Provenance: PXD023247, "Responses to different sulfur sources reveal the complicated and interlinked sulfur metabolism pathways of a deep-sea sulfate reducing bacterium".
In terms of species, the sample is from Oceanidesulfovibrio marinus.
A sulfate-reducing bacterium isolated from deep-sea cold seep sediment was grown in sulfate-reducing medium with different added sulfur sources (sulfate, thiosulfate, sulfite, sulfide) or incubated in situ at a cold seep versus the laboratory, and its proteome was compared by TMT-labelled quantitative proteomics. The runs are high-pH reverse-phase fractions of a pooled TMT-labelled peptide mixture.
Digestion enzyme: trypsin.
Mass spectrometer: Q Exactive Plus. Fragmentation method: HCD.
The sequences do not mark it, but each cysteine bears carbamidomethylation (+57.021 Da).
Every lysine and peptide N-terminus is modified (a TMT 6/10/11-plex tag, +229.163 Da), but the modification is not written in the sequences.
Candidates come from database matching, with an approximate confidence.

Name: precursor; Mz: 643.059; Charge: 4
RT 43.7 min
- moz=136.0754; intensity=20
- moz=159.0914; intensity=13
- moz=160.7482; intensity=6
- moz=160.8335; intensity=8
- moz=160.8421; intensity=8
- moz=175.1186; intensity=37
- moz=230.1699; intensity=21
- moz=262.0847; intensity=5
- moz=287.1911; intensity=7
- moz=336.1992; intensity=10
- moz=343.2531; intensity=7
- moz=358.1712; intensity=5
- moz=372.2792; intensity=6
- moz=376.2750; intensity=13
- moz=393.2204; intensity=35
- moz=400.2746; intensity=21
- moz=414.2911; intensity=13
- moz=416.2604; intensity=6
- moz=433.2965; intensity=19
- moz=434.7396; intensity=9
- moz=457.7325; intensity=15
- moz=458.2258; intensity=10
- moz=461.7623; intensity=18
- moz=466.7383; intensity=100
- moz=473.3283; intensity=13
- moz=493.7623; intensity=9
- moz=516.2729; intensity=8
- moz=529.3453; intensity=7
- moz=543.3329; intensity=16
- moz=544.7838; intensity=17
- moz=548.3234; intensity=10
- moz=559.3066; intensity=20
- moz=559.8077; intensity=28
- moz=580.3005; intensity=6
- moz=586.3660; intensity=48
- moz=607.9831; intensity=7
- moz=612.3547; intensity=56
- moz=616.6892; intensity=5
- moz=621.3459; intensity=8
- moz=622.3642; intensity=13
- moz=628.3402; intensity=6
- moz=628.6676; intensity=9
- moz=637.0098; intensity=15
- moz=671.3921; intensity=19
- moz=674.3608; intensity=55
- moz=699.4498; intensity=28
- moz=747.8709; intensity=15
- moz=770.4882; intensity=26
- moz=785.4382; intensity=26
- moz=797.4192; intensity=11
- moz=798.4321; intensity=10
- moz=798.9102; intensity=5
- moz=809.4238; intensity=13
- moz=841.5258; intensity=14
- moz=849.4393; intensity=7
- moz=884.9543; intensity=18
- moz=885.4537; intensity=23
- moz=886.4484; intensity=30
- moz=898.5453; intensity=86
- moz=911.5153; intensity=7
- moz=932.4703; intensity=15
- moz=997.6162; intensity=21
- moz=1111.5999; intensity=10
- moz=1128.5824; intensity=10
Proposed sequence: VYELDDSYDPTDFDAAM[+15.9949]K [55%]
Explained peaks:
376.2750: y1
621.3459: b3
849.4393: b5
136.0754: immonium Y
230.1699: cleaved tag